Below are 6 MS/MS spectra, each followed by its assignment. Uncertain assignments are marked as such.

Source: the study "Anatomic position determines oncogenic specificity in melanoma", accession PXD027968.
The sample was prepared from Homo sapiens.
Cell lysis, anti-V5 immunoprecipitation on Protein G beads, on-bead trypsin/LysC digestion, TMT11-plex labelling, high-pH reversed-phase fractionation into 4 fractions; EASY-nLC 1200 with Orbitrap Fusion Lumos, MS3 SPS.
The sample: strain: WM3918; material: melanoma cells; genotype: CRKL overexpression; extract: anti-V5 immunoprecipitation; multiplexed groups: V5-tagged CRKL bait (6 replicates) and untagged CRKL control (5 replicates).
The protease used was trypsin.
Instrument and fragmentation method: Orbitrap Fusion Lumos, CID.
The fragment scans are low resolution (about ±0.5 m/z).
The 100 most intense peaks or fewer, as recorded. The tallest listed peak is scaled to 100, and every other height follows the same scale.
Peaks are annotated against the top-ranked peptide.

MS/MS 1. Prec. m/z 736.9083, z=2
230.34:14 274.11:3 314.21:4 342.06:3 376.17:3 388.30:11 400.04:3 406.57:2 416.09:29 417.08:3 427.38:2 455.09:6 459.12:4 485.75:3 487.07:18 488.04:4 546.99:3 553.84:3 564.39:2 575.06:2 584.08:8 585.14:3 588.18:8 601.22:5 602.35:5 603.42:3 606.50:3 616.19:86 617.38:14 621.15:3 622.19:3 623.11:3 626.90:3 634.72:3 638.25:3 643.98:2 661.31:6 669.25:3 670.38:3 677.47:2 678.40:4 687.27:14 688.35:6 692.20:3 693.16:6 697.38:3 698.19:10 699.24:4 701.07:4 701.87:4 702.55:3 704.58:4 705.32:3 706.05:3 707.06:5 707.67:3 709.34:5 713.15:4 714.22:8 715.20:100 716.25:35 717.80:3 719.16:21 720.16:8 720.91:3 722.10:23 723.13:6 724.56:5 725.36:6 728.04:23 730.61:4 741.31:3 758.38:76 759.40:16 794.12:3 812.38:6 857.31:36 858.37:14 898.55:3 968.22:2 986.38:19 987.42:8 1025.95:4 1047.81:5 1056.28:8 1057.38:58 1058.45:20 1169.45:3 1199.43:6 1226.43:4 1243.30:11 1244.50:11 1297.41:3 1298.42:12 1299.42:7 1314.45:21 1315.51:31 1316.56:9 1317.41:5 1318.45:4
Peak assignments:
417.08 y3
758.38 y6
857.31 y7
986.38 y8
1057.38 y9
416.09 b1
487.07 b2
616.19 b3
715.20 b4
812.38 b5
1056.28 b7
1169.45 b8
1298.42 b9
400.04 y3-NH3
741.31 y6-NH3
698.19 b4-NH3
459.12 a2
588.18 a3
687.27 a4
728.04 parent-H2O^2
488.04 b2 13C
617.38 b3 13C
699.24 b4-NH3 13C
716.25 b4 13C
759.40 y6 13C
858.37 y7 13C
987.42 y8 13C
1058.45 y9 13C
1299.42 b9 13C
Candidates, best first:
1. (+229.16)-WAEVPPFLER, very high
Modified residues: a TMT 6/10/11-plex tag on the N-terminus | Precursor error: -0.4 ppm | Matched intensity: 62% | Cleavages seen: 8 of 9

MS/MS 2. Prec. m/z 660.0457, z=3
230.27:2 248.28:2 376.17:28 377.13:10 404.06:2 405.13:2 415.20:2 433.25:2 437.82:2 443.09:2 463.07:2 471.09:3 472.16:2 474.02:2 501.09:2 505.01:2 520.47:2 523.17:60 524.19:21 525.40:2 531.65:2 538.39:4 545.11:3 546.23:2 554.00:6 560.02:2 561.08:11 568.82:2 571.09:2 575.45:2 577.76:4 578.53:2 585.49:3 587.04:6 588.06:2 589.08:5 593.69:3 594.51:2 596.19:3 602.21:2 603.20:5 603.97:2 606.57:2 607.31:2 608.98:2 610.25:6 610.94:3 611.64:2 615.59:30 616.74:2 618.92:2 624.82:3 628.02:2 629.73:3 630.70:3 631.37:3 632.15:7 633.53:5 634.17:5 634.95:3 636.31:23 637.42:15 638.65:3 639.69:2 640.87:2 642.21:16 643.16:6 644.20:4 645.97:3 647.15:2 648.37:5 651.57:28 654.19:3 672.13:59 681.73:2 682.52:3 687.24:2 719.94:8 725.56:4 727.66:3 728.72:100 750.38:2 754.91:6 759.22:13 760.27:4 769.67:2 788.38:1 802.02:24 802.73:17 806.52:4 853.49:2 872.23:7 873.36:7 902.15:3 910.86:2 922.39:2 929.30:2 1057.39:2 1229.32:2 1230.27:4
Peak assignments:
376.17 y1
523.17 y2
636.31 y3
806.52 y5
610.25 y9^2
603.20 b4
759.22 b6
929.30 b8
1057.39 b9
615.59 b11^2
672.13 b12^2
728.72 b13^2
802.02 b14^2
642.21 b5-H2O
377.13 y1 13C
524.19 y2 13C
760.27 b6 13C
Candidates, best first:
1. (+229.16)-ANGMGVIGQDGLLFK(+229.16), very high
Modified residues: a TMT 6/10/11-plex tag on the N-terminus and a TMT 6/10/11-plex tag on K15 | Precursor error: +1.5 ppm | Matched intensity: 57% | Cleavages seen: 9 of 14

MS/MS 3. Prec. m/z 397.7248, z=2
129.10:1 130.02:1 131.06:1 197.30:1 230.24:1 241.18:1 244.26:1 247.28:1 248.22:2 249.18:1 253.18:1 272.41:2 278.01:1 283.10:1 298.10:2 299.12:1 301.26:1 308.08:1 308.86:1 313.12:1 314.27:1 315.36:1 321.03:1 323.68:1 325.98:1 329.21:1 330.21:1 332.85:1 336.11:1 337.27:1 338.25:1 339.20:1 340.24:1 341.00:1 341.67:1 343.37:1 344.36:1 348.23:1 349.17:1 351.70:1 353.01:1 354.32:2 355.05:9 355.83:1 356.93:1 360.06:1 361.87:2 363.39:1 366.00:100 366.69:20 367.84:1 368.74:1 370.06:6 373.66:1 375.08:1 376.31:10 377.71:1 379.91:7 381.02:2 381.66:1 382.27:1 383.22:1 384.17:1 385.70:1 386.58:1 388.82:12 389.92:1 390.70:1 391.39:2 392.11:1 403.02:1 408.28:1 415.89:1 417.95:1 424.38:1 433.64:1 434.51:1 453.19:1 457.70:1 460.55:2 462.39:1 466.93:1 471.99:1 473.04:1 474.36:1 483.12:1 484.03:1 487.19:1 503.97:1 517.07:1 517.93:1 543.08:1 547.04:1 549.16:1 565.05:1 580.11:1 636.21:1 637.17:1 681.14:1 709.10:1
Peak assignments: nothing assigned
Candidates, best first: unknown

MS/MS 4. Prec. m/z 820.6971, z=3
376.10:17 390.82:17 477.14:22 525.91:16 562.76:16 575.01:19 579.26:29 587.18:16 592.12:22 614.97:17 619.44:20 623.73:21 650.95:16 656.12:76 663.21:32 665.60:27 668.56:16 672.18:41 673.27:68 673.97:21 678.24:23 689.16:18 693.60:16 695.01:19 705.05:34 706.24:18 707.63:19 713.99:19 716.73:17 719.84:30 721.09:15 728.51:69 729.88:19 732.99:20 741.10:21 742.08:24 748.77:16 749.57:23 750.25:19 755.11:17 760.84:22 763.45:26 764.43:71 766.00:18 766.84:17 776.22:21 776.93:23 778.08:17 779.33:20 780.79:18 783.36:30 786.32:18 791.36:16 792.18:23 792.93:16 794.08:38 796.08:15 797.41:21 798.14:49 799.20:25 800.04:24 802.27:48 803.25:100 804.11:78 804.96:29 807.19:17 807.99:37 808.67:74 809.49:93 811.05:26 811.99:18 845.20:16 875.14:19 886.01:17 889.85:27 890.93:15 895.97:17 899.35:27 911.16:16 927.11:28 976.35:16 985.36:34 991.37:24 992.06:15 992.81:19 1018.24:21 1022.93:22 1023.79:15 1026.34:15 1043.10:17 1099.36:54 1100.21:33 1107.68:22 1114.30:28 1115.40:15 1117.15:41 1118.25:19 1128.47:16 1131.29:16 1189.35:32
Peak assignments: nothing assigned
Candidates, best first: not identified

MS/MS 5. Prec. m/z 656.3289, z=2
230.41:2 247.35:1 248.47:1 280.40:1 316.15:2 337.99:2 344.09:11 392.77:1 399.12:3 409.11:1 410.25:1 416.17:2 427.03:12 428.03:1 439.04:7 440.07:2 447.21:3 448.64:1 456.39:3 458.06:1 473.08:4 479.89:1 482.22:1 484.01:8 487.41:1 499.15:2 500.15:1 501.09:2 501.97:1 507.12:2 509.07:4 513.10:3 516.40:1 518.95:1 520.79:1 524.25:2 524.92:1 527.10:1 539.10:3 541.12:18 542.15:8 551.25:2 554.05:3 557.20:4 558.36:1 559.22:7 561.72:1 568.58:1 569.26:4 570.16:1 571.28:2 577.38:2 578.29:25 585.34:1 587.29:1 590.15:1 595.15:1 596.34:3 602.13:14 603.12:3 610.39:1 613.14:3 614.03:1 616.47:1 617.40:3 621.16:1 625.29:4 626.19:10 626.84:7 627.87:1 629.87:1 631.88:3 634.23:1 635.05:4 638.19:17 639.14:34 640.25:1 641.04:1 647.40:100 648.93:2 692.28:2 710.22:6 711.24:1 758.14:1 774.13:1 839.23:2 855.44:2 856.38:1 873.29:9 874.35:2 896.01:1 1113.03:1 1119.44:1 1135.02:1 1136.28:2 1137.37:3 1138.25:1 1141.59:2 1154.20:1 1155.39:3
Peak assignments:
439.04 y3
554.05 y4
710.22 y5
513.10 y8^2
416.17 b2
602.13 b4
873.29 b6
1137.37 b8
647.40 parent-H2O^2
440.07 y3 13C
603.12 b4 13C
711.24 y5 13C
874.35 b6 13C
1138.25 b8 13C
Candidates, best first:
1. (+229.16)-GEADRDTYR, high
Modified residues: a TMT 6/10/11-plex tag on the N-terminus | Precursor error: +1.1 ppm | Matched intensity: 36% | Cleavages seen: 6 of 8

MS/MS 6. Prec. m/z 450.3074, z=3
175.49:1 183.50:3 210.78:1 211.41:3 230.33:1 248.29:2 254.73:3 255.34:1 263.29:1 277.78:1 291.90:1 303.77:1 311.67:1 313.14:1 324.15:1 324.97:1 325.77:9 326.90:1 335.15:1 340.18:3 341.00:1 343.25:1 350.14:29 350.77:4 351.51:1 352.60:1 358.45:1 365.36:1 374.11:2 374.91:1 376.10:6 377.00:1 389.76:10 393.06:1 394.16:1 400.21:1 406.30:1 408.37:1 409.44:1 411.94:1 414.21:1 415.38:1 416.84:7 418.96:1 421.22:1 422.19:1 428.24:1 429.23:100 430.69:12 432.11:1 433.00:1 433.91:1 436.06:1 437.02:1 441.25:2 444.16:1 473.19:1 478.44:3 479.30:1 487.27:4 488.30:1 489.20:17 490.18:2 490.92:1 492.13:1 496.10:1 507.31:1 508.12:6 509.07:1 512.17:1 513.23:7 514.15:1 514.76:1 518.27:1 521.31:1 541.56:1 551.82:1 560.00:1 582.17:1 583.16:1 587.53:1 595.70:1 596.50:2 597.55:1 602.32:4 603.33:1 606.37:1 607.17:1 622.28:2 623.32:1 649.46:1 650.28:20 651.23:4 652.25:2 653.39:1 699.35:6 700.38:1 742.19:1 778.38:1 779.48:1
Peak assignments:
376.10 y1
489.20 y2
602.32 y3
699.35 y4
350.14 y4^2
513.23 b3
650.28 b4
325.77 b4^2
374.11 b5^2
430.69 b6^2
487.27 b7^2
377.00 y1 13C
490.18 y2 13C
514.15 b3 13C
603.33 y3 13C
651.23 b4 13C
700.38 y4 13C
Candidates, best first:
1. (+229.16)-LAVHPLLK(+229.16), moderate